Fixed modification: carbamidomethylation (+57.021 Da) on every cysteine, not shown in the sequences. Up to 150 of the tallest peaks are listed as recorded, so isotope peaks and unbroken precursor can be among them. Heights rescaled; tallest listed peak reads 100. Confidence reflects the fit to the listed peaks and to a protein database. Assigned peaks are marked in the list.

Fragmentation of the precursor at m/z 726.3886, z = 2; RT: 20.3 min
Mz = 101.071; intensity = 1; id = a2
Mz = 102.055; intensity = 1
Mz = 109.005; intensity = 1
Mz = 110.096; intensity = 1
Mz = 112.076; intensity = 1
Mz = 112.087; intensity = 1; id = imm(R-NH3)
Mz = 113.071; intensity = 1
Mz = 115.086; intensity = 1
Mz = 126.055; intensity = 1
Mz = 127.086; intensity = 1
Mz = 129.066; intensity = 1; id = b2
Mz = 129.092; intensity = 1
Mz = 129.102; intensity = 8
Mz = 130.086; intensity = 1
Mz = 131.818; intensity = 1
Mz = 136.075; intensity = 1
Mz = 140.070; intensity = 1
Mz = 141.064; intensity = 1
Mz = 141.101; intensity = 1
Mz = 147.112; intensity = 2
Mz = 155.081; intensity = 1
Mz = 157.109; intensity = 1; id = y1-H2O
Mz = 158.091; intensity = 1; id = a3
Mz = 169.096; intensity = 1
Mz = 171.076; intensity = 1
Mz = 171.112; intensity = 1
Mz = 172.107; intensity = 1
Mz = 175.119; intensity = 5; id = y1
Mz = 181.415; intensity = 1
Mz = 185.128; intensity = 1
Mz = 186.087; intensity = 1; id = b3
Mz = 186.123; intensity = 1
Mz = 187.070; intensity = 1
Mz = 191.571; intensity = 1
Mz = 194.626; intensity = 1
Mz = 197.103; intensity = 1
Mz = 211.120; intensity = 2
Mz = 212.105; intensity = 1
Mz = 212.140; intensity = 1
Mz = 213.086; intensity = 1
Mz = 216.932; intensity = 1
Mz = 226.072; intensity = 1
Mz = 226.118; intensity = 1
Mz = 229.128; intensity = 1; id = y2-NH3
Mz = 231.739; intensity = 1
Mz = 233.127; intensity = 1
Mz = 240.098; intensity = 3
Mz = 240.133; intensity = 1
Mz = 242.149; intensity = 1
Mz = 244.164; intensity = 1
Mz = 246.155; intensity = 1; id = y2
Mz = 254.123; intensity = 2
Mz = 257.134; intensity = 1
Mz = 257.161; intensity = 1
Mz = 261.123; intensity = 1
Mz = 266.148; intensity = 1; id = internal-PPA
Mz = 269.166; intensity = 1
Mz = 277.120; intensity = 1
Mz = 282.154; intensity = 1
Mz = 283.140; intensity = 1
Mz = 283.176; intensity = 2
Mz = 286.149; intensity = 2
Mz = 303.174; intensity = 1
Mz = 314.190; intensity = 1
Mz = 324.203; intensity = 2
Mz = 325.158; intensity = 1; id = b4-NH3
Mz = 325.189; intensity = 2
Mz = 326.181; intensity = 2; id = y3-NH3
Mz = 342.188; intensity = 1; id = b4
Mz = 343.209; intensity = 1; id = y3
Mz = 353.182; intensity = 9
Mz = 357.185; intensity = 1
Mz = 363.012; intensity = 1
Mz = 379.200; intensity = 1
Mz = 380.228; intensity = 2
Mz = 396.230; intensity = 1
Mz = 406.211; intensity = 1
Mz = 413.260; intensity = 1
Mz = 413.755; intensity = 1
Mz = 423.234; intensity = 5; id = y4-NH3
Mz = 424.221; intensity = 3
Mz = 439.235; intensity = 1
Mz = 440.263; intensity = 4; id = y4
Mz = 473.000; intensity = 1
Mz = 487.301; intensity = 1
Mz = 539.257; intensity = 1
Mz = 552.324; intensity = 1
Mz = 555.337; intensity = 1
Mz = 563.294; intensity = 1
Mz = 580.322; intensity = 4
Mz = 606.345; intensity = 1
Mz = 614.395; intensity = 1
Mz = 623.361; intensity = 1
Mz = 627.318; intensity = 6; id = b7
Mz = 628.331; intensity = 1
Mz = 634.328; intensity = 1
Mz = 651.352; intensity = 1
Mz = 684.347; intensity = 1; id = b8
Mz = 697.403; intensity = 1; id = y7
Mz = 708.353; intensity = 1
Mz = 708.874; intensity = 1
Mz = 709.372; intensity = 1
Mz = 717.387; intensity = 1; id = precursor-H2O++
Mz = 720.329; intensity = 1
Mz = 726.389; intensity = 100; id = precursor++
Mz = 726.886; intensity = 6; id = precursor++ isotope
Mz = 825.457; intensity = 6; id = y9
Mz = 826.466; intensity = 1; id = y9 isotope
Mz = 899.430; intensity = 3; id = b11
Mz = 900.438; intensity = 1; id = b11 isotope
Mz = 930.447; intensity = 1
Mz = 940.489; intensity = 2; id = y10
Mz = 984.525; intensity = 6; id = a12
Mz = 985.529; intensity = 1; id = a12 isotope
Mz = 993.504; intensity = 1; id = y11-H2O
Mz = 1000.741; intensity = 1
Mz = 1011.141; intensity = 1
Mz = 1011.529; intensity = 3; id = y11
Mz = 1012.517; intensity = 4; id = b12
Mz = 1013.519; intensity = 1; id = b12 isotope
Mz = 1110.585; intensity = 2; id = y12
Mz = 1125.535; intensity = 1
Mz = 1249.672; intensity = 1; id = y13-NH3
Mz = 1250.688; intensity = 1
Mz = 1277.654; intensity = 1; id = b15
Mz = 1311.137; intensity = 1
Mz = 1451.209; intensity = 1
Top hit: AGGRVADGASGLPPAR, 99%
Mods: none
Chemical formula: C60H102N22O20
Monoisotopic mass: 1450.7641 Da
Mass error: -1.0 ppm

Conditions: Sample conditions: run type: standard. Spectra were acquired by HCD fragmentation. No biological sample was used; the peptides were synthesised.